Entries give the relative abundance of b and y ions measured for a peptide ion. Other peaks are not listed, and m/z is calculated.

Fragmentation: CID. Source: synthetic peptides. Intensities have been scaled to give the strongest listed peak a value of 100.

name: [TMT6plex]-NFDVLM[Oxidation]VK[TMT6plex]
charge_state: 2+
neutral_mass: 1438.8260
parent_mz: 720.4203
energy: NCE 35
376.276[29] = y1
475.344[14] = y2
606.308[100] = b3
705.377[29] = b4
818.461[14] = b5
834.532[57] = y5

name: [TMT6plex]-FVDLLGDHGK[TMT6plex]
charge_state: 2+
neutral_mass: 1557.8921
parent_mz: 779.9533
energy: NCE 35
376.276[33] = y1
377.239[18] = b1
433.297[19] = y2
476.307[11] = b2
484.790[2] = y7^2
542.303[3] = y8^2
570.356[100] = y3
591.334[81] = b3
592.319[18] = b9^2
685.383[5] = y4
704.418[22] = b4
742.405[27] = y5
817.502[24] = b5
855.489[14] = y6
874.524[5] = b6
968.573[57] = y7
989.551[80] = b7
1083.600[14] = y8
1126.609[8] = b8
1182.668[22] = y9
1183.631[17] = b9

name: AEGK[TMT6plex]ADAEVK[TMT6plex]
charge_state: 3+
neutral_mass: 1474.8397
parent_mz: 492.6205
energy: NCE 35
201.087[13] = b2
238.176[1] = y2^2
258.108[5] = b3
302.697[1] = y3^2
308.187[8] = b4^2
338.216[4] = y4^2
343.705[7] = b5^2
376.276[90] = y1
401.219[28] = b6^2
431.248[5] = y6^2
436.737[20] = b7^2
475.344[100] = y2
501.259[16] = b8^2
550.793[32] = b9^2
604.387[52] = y3
609.877[4] = y7^2
615.366[23] = b4
638.387[31] = y8^2
675.424[40] = y4
686.403[8] = b5
702.909[1] = y9^2
790.451[11] = y5
801.430[11] = b6
861.488[3] = y6
872.468[2] = b7

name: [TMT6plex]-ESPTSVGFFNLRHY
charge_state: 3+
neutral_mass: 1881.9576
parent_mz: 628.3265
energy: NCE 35
294.666[1] = y4^2
319.140[12] = y2
351.688[5] = y5^2
359.213[7] = b1
425.222[16] = y6^2
446.245[19] = b2
475.241[21] = y3
498.756[11] = y7^2
527.267[49] = y8^2
543.298[4] = b3
576.801[16] = y9^2
588.325[24] = y4
620.317[10] = y10^2
644.345[16] = b4
670.841[3] = y11^2
702.368[44] = y5
719.367[6] = y12^2
731.377[44] = b5
762.883[4] = y13^2
782.920[100] = b12^2
830.446[23] = b6
849.437[48] = y6
851.449[44] = b13^2
887.467[45] = b7
996.505[15] = y7
1034.536[14] = b8
1053.526[38] = y8
1152.595[2] = y9
1181.604[1] = b9
1295.647[1] = b10

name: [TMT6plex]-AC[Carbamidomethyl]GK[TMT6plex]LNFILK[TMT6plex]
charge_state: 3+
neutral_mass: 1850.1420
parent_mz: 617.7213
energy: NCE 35
188.642[2] = y1^2
301.207[10] = b1
301.726[2] = y3^2
375.260[3] = y4^2
376.276[34] = y1
438.262[29] = b4^2
461.238[5] = b2
488.823[3] = y6^2
489.360[64] = y2
494.804[34] = b5^2
551.826[100] = b6^2
602.444[43] = y3
625.360[50] = b7^2
667.452[22] = y7^2
681.902[53] = b8^2
695.963[16] = y8^2
738.444[41] = b9^2
749.512[26] = y4
775.978[55] = y9^2
863.555[26] = y5
875.517[2] = b4
976.639[7] = y6
1102.644[2] = b6
1249.713[2] = b7

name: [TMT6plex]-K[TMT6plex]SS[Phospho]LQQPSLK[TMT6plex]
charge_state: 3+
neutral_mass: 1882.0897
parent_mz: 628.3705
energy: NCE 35
294.218[2] = b1^2
337.226[3] = y4^2
337.734[4] = b2^2
376.276[14] = y1
421.233[3] = b3^2
477.775[3] = b4^2
489.360[5] = y2
521.827[1] = y7^2
541.804[43] = b5^2
576.392[8] = y3
587.428[5] = b1
605.833[100] = b6^2
648.842[3] = y9^2
654.360[1] = b7^2
673.445[94] = y4
674.460[32] = b2
697.876[1] = b8^2
754.418[2] = b9^2
801.503[13] = y5
929.562[4] = y6
1042.646[6] = y7
1082.601[3] = b5
1210.660[1] = b6

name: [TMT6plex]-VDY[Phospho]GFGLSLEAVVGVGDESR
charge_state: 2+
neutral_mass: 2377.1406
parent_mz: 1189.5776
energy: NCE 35
391.194[36] = y3
444.266[45] = b2
506.221[4] = y4
559.278[3] = y11^2
563.242[39] = y5
615.820[2] = y12^2
659.336[7] = y13^2
662.310[15] = y6
687.295[16] = b3
715.878[3] = y14^2
719.332[100] = y7
744.317[16] = b4
817.923[4] = y16^2
818.400[87] = y8
846.434[6] = y17^2
891.385[27] = b5
917.469[45] = y9
948.407[26] = b6
967.948[5] = y18^2
988.506[86] = y10
1025.462[6] = y19^2
1061.491[62] = b7
1117.548[54] = y11
1148.523[67] = b8
1230.632[26] = y12
1261.607[13] = b9
1317.664[59] = y13
1390.649[59] = b10
1430.749[14] = y14
1461.686[44] = b11
1487.770[33] = y15
1560.755[75] = b12
1634.838[10] = y16
1659.823[74] = b13
1691.860[21] = y17
1716.845[16] = b14
1815.913[36] = b15
1872.935[3] = b16
1934.890[34] = y18
1987.962[35] = b17

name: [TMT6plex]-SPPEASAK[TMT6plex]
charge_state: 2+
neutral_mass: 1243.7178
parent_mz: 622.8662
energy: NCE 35
317.202[26] = b1
367.716[1] = y5^2
376.276[14] = y1
414.255[3] = b2
416.242[5] = y6^2
447.313[5] = y2
464.769[100] = y7^2
511.308[1] = b3
534.345[11] = y3
605.382[39] = y4
640.350[8] = b4
711.387[2] = b5
734.425[4] = y5
798.419[3] = b6
831.477[11] = y6
869.457[4] = b7
928.530[60] = y7

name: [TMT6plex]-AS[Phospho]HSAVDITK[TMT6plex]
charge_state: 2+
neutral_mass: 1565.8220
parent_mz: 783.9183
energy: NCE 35
301.207[16] = b1
376.276[34] = y1
382.171[4] = b5^2
431.705[4] = b6^2
438.274[4] = y6^2
468.206[9] = b2
477.323[19] = y2
481.790[7] = y7^2
489.218[5] = b7^2
545.760[4] = b8^2
550.319[4] = y8^2
590.407[100] = y3
596.284[24] = b9^2
605.265[8] = b3
633.818[8] = y9^2
692.297[22] = b4
705.434[57] = y4
763.334[83] = b5
804.503[21] = y5
862.402[17] = b6
875.540[18] = y6
962.572[26] = y7
977.429[46] = b7
1090.513[11] = b8
1099.631[56] = y8
1191.561[7] = b9
1266.629[4] = y9

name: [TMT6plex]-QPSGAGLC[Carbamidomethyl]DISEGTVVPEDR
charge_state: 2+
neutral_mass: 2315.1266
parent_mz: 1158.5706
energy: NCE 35
358.229[26] = b1
455.282[4] = b2
516.241[52] = y4
542.314[2] = b3
599.335[7] = b4
615.310[20] = y5
658.820[3] = y12^2
670.372[18] = b5
714.378[8] = y6
727.394[9] = b6
738.835[1] = y13^2
815.426[5] = y7
840.478[12] = b7
859.407[2] = y16^2
872.447[48] = y8
887.917[2] = y17^2
931.433[4] = y18^2
979.960[10] = y19^2
1000.508[6] = b8
1001.490[14] = y9
1088.522[31] = y10
1115.535[100] = b9
1201.606[88] = y11
1228.619[22] = b10
1315.651[12] = b11
1316.633[16] = y12
1444.694[26] = b12
1476.663[16] = y13
1501.715[7] = b13
1589.748[6] = y14
1602.763[5] = b14
1646.769[17] = y15
1701.832[20] = b15
1717.806[1] = y16
1774.828[8] = y17
1800.900[50] = b16
1861.860[1] = y18
1958.912[53] = y19

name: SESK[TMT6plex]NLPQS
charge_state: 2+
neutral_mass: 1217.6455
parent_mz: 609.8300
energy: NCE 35
217.082[1] = b2
331.161[63] = y3
444.245[5] = y4
444.753[4] = b6^2
493.279[4] = b7^2
501.793[6] = y7^2
557.309[21] = b8^2
558.288[20] = y5
566.314[2] = y8^2
661.372[3] = b4
775.415[4] = b5
888.499[100] = b6

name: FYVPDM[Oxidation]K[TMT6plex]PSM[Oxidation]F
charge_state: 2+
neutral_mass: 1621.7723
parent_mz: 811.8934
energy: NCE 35
311.139[4] = b2
410.207[2] = b3
497.206[6] = y4
558.767[1] = y7^2
607.293[100] = y8^2
656.828[25] = y9^2
729.354[11] = b10^2
738.359[4] = y10^2
769.323[2] = b6
854.464[2] = y5
1001.500[2] = y6
1126.580[6] = b7
1213.579[13] = y8

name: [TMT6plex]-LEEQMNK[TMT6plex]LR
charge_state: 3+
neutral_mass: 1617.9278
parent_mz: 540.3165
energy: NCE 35
175.119[13] = y1
288.203[4] = y2
323.234[2] = y3^2
343.254[13] = b1
380.256[4] = y4^2
445.776[7] = y5^2
472.297[43] = b2
509.805[61] = y6^2
574.326[35] = y7^2
601.339[50] = b3
638.848[31] = y8^2
645.461[2] = y3
666.373[46] = b7^2
722.915[100] = b8^2
729.398[26] = b4
759.504[4] = y4
860.439[6] = b5
974.481[2] = b6